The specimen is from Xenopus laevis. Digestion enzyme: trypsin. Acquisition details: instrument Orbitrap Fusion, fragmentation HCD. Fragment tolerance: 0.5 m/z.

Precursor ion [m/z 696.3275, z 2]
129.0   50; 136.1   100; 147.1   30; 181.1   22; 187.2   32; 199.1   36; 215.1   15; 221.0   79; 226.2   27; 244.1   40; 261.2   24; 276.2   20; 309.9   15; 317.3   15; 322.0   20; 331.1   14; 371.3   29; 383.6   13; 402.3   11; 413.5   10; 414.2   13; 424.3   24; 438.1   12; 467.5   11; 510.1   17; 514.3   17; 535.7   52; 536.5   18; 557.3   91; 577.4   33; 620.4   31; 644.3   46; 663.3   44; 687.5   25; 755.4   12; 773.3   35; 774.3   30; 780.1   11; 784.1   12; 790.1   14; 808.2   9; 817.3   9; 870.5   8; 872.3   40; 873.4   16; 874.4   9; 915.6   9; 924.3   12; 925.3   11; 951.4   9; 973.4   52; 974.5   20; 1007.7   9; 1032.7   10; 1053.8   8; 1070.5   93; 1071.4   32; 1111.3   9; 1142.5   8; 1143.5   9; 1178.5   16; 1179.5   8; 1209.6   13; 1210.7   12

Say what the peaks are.
147.1 is y(1) +K, 261.2 is y(2) +N, 424.3 is y(3) +Y, 644.3 is y(5) +GY, 773.3 is y(6) +E, 872.3 is y(7) +V, 973.4 is y(8) +T, 1070.5 is y(9) +P, 535.7 is y(9)^2+, 221.0 is b(2) +YG, 322.0 is b(3) +T, 129.0 is y(1)-H2O, 244.1 is y(2)-NH3, 687.5 is parent-H2O^2+, 873.4 is y(7) iso1, 974.5 is y(8) iso1, 1071.4 is y(9) iso1

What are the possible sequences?
YGTPTVEGYYNK
Probability correct: 99%